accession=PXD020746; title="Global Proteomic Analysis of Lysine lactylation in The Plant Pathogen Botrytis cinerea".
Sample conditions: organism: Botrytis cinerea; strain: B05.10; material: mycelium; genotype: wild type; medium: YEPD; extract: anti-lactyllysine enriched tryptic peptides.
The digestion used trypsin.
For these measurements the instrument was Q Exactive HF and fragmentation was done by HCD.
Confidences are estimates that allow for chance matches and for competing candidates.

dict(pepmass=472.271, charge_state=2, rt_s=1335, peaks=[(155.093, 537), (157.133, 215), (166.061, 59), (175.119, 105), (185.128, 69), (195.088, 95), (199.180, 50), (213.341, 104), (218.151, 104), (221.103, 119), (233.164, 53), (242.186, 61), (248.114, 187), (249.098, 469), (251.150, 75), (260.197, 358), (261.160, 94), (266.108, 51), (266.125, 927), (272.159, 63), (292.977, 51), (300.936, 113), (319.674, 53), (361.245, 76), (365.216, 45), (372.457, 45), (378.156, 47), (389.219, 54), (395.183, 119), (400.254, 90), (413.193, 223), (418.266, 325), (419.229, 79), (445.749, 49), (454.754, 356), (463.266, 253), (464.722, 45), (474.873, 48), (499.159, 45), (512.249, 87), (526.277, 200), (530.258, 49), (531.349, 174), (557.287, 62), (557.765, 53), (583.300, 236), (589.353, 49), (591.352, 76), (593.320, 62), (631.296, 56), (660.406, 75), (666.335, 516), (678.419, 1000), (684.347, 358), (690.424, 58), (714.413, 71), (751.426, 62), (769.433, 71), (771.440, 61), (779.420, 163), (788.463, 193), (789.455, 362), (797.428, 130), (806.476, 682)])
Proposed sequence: HQFLGTLK
Probability correct: 0.99
Modified residues: none
Elemental formula: C44H70N12O11
Intensity explained: 70%
Bond coverage: 7 of 7
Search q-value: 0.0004
Observed mass: 942.527 Da
Fragment ions:
678.419 y6
266.125 b2
806.476 y7
666.335 b6-H2O
249.098 b2-NH3
789.455 y7-NH3
684.347 b6
260.197 y2
418.266 y4
463.266 precursor-H2O++
583.300 b5
413.193 b3
526.277 b4
788.463 y7-H2O
248.114 b2-H2O
531.349 y5
779.420 b7-H2O
797.428 b7
395.183 b3-H2O
261.160 internal FL
400.254 y4-H2O
419.229 internal FLGT
361.245 y3
660.406 y6-H2O
769.433 a7
272.159 internal LGT
242.186 y2-H2O
389.219 internal QFL
233.164 internal FL-CO